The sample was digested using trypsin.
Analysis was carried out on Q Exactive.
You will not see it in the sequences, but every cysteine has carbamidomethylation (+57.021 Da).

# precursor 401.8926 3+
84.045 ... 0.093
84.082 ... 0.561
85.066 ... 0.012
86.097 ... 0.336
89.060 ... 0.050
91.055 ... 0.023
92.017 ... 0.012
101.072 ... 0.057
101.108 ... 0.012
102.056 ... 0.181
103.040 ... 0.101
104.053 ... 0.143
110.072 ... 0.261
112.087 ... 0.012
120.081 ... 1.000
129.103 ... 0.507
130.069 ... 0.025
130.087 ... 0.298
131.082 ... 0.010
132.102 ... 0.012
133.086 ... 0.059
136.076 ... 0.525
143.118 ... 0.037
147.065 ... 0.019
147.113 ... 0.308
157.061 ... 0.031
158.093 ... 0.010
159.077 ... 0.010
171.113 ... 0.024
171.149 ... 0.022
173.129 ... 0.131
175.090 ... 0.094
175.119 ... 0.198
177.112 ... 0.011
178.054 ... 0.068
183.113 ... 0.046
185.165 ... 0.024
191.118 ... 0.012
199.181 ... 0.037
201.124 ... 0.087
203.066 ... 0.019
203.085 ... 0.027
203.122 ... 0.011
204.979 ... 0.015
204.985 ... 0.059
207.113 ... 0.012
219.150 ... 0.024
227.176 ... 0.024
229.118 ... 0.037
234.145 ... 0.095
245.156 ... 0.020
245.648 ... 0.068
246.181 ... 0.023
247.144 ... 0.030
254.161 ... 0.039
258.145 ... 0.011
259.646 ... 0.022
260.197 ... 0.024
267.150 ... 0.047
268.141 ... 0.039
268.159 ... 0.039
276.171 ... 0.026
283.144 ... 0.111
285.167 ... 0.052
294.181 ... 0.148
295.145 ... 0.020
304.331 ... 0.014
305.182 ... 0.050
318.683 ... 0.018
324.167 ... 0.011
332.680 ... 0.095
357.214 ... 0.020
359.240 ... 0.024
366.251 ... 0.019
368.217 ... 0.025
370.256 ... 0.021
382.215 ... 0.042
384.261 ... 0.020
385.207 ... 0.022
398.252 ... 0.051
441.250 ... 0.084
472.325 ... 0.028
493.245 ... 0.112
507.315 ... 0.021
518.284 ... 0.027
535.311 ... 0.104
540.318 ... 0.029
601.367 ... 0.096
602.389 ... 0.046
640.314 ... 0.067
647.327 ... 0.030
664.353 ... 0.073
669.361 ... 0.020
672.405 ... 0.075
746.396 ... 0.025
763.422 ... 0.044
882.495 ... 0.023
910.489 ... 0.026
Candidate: no peptide assigned
Neutral mass: 1202.656 Da